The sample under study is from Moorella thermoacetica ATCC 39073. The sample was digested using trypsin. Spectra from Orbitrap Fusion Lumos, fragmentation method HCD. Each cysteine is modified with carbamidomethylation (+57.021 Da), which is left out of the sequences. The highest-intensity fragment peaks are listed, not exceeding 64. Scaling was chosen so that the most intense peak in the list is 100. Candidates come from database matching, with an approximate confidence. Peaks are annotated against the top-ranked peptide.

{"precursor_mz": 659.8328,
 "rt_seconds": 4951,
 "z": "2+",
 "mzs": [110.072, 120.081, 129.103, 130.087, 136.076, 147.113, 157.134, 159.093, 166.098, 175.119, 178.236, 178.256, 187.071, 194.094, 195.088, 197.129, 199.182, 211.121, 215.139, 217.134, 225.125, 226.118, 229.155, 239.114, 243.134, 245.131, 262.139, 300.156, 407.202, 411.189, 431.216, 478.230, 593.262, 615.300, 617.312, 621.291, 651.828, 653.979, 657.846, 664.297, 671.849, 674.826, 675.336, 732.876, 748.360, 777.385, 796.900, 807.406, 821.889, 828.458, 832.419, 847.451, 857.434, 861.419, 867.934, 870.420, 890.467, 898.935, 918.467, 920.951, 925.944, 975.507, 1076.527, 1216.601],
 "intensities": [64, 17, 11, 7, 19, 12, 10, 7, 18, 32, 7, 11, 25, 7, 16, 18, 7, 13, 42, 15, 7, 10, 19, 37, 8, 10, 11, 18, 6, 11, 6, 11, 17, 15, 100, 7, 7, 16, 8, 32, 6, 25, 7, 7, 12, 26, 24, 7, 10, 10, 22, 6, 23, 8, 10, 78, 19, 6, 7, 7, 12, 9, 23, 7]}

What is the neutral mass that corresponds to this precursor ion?
The expression (m/z − 1.00728) × 2 evaluates to 1317.651 Da.

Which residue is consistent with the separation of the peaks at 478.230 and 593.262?
The gap is 115.032, which matches aspartate (D), residue mass 115.027.

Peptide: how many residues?
Length: 12 residues.

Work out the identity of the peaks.
  129.103 y1-H2O
  130.087 y1-NH3
  147.113 y1
  215.139 a2
  225.125 b2-H2O
  243.134 b2
  300.156 b3
  407.202 y3
  411.189 b4-H2O
  478.230 y4
  593.262 y5
  664.297 y6
  777.385 y7
  890.467 y8
  1076.527 y10

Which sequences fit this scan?
1. EIGELIADAMEK 99%

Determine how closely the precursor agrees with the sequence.
The error is +1.8 ppm relative to the theoretical m/z of 659.8316.

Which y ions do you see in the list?
y1, y3, y4, y5, y6, y7, y8 and y10.

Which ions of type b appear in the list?
b2 and b3.